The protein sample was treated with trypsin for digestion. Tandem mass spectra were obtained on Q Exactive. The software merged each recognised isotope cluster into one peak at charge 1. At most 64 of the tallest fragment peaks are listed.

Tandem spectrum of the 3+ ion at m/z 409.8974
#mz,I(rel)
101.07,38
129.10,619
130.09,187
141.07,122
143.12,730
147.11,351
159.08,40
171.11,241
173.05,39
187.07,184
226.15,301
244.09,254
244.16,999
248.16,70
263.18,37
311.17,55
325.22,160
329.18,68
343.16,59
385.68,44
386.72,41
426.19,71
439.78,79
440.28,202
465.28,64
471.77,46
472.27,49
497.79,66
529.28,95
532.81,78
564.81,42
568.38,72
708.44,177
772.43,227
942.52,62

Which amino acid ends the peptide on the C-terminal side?
K = lysine.

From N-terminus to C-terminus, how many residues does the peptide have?
12 amino acid residues.

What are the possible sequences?
VADGLGM(ox)KPVPK [secure, 99%]

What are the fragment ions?
y1 (147.11); y2 (244.16); y4 (440.28); y5 (568.38); y7 (772.43); y7(2+) (386.72); y9 (942.52); y9(2+) (471.77); y10(2+) (529.28); y11(2+) (564.81); b2 (171.11); b4 (343.16); y1-18 (129.10); y1-17 (130.09); y2-18 (226.15); y3-18 (325.22); y7-64 (708.44); y9-64(2+) (439.78); y11-64(2+) (532.81); a2 (143.12); int(AD-28) (159.08); int(DG) (173.05); int(AD) (187.07); int(ADG) (244.09); y9(2+) iso1 (472.27)

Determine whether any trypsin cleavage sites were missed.
There are none.

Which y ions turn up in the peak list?
y1, y2, y4, y5, y7, y9, y10 and y11.